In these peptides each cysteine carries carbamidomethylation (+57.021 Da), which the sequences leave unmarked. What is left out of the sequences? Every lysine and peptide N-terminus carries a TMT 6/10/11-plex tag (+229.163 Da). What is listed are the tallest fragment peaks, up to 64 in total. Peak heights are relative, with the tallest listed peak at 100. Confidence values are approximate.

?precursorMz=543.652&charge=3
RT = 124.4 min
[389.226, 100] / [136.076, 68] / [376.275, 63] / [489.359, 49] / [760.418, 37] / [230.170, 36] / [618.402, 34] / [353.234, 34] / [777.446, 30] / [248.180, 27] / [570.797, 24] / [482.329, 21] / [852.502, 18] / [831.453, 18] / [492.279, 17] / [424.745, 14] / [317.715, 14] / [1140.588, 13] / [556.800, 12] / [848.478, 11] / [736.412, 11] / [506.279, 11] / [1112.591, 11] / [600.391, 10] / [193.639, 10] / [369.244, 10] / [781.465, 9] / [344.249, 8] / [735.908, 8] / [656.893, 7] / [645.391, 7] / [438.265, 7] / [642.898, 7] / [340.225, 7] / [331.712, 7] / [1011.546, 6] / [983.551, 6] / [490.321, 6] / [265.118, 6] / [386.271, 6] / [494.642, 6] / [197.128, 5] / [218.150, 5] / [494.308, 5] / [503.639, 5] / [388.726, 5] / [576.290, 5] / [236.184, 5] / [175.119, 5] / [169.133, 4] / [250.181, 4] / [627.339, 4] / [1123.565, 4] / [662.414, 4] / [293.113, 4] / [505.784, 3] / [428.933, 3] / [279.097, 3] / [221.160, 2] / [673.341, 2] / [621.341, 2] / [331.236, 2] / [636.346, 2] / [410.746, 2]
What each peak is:
  136.076 imm Y
  193.639 b1^2+
  230.170 whole tag
  250.181 b2^2+
  265.118 YE-CO internal
  279.097 YD internal
  293.113 YE internal
  331.712 b3^2+
  376.275 y1
  386.271 b1
  389.226 b4^2+
  424.745 b5^2+
  482.329 b2-NH3
  489.359 y2
  506.279 b6^2+
  556.800 y7-H2O^2+
  570.797 b7^2+
  600.391 y3-H2O
  618.402 y3
  627.339 b8^2+
  645.391 b3-NH3
  662.414 b3
  760.418 b4-NH3
  777.446 b4
  781.465 y4
  831.453 b5-NH3
  848.478 b5
  852.502 y5
  983.551 a6
  1011.546 b6
  1112.591 y7-H2O
  1123.565 b7-NH3
  1140.588 b7
Best candidate: RLYDAYELK
Estimated confidence: very high
Theoretical neutral mass: 1627.9339 Da; Matched intensity: 74%; Protein match: Annexin A5 (ANXA5, P08758); Protein positions: 89-97; Measured neutral mass: 1627.934 Da

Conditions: The sample under study is from Homo sapiens. Proteogenomic study of lung adenocarcinoma in never-smokers lacking EGFR and ALK alterations, integrating genome, transcriptome and TMT-based proteome and phosphoproteome of tumors and adjacent normal tissue. Tumors were classified into proliferation, immune, angiogenesis and metabolism subgroups with distinct outcomes. Each run is one high-pH fraction of a TMT 10-plex set mixing several patients' samples. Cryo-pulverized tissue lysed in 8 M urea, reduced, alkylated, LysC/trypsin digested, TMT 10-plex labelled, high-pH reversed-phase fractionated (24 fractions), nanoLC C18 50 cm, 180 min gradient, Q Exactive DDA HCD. Recorded for this sample: material: lung tissue; clinical group: never-smoker lung adenocarcinoma without EGFR or ALK alteration; extract: tryptic peptides, high-pH reversed-phase fraction, global proteome; fraction: 4. Cleavage enzyme: trypsin. The instrument was Q Exactive, and the fragmentation method was HCD.